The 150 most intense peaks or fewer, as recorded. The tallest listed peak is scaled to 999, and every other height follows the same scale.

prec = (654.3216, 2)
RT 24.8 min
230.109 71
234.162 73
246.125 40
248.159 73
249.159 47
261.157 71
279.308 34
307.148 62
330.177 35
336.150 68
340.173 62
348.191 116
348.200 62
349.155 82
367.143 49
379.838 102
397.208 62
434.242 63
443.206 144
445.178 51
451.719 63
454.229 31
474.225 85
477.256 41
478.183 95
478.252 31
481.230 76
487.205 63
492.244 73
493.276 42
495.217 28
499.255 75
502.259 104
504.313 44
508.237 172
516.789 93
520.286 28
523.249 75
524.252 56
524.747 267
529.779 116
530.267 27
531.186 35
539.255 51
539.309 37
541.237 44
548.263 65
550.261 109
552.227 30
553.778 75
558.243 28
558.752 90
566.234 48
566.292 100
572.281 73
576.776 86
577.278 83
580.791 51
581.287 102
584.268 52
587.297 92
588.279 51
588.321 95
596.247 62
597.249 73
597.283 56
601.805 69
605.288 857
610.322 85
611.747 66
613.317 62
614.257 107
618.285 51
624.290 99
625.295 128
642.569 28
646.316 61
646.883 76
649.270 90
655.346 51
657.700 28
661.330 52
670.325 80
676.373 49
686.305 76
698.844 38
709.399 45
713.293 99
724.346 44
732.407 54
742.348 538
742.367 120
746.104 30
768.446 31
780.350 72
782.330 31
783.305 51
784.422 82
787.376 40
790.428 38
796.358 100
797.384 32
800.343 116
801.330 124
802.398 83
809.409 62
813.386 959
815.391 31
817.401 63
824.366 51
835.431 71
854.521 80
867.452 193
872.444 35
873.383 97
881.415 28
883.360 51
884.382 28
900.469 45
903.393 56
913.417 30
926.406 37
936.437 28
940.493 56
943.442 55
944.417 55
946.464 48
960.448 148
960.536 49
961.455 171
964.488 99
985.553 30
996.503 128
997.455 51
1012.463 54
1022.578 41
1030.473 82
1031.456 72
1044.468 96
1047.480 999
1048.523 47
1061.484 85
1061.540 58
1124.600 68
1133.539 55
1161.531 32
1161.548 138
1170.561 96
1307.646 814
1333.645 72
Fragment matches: 248.159 y2, 548.263 y5, 605.288 y6, 742.348 y7, 813.386 y8, 960.448 y9, 1047.480 y10, 580.791 y11^2, 261.157 b2, 348.191 b3, 566.292 b5, 817.401 b8, 1161.548 b11, 474.225 y4-NH3, 724.346 y7-H2O, 796.358 y8-NH3, 943.442 y9-NH3, 1030.473 y10-NH3, 572.281 y11-NH3^2, 330.177 b3-H2O, 477.256 b4-H2O, 742.367 b7-H2O, 1133.539 a11, 961.455 y9 13C
Plausible peptides:
* FISFAHGGQDTK 99%
Modifications: none; Mass error: -1.5 ppm; Intensity explained: 36%; Bond coverage: 10 of 11; Stretches of unproven order: Q9-D10

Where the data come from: For digestion, trypsin was used. Spectra from timsTOF Pro.